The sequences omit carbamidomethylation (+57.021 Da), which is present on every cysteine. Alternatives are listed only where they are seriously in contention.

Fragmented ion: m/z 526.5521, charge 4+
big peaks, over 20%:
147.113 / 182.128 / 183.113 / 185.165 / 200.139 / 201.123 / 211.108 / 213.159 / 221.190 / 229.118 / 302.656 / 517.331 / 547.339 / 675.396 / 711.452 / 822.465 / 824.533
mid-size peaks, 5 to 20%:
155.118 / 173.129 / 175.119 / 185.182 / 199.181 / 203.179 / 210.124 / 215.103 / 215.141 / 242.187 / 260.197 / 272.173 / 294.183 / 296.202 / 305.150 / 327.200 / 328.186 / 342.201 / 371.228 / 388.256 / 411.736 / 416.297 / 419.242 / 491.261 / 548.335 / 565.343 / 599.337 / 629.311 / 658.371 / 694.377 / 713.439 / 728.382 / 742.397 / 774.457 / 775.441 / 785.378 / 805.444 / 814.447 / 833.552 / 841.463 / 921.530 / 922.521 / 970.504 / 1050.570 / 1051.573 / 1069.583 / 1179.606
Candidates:
1) LVDLLKELEEVFQMLRK (98%)
Mods: none; Calculated monoisotopic mass: 2102.1809 Da; Mass error: -0.8 ppm; Neutral mass: 2102.179 Da; Order taken from the database: L1-V2, L4-E9, L15-R16
Ions assigned:
a2	185.165
y6	822.465
y5	675.396
y1	147.113
y4	547.339
y3-NH3++	200.139
b2	213.159
b3	328.186
y3	416.297
y5-NH3	658.371
internal LKE	371.228
y6++	411.736
y7	921.530
internal DLL	342.201
y6-NH3	805.444
y8	1050.570

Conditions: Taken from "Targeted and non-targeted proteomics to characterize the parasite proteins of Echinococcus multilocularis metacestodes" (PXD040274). Sampled organism(s): Echinococcus multilocularis. Sample details: material: metacestode vesicle tissue; method: nanoLC C18, Q Exactive, data-dependent label-free. Digested with trypsin. These are HCD spectra.